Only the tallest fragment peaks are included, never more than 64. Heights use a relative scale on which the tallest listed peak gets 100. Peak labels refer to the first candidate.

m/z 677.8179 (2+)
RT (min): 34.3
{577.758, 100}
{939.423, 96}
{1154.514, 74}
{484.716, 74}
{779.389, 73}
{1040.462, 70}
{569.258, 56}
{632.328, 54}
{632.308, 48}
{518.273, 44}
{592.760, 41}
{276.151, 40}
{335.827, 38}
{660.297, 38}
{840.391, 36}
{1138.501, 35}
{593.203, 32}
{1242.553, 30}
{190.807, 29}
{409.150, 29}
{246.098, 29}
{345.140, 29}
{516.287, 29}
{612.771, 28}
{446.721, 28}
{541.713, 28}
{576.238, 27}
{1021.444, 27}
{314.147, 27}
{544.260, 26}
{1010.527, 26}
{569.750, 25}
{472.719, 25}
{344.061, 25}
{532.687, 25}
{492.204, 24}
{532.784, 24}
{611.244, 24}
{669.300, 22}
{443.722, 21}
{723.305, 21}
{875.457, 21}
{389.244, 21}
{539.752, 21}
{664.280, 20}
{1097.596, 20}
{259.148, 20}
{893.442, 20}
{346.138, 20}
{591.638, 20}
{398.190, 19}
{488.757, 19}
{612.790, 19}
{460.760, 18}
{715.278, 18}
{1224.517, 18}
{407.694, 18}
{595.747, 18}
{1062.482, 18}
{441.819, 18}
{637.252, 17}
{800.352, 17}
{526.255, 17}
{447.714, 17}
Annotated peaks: 276.151 is y2 +EK, 389.244 is y3 +I, 518.273 is y4 +E, 632.328 is y5 +N, 779.389 is y6 +F, 939.423 is y7 +C[Carbamidomethyl], 1040.462 is y8 +T, 1154.514 is y9 +N, 577.758 is y9++, 576.238 is b5, 723.305 is b6 +F, 569.258 is y9-NH3++, 1224.517 is y10-NH3, 612.771 is y10-NH3++, 669.300 is prec-NH3++, 409.150 is internal-TC[Carbamidomethyl]F
Proposed sequence: LSNTC[Carbamidomethyl]FNEIEK - 0.99
Modifications: carbamidomethylation on C5; Precursor error: -1.6 ppm; Cleavages seen: 8 of 10; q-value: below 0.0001; Source protein: ADP-ribosylation factor GTPase-activating protein 3 (ARFGAP3, Q17R07); Position in protein: 237-247; Measured neutral mass: 1353.621 Da

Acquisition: The sample was obtained from Bos taurus. Sample details: material: pool of 4 embryos; time: blastocyst. Proteolysis: trypsin. Instrument = timsTOF.